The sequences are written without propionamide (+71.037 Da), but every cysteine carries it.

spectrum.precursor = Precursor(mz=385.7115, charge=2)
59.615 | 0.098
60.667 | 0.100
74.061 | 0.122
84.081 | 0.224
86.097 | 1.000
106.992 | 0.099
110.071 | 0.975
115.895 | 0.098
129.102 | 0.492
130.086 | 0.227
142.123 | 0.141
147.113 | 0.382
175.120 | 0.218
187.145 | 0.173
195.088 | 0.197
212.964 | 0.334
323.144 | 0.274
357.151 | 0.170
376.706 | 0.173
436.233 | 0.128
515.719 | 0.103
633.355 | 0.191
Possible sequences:
* HGQISTK | near certain
Molecular formula: C32H55N11O11
Monoisotopic mass: 769.4083 Da
Bond coverage: 5 of 6
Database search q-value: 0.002
Protein match: F-BAR domain only protein 2 (FCHO2, A0A3Q1NNG9)
Residues: 27-33
Residues the ladder does not order: S5-T6
Annotation: 74.061 immonium T, 84.081 immonium K-NH3, 86.097 immonium L/I, 110.071 immonium H, 129.102 y1-H2O+, 130.086 y1-NH3+, 147.113 y1+, 195.088 b2+, 323.144 b3+, 376.706 p-H2O++, 436.233 b4+, 633.355 y6+

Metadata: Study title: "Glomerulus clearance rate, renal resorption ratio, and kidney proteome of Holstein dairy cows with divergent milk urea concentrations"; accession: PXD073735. Sample origin: Bos taurus. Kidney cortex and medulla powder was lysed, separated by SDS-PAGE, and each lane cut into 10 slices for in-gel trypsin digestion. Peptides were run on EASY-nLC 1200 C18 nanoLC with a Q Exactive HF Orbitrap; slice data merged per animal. Recorded for this sample: strain: German Holstein; material: kidney cortex and medulla; medium: total mixed ration, 15% crude protein. Protein cleavage by trypsin. The mass spectrometer was Q Exactive HF.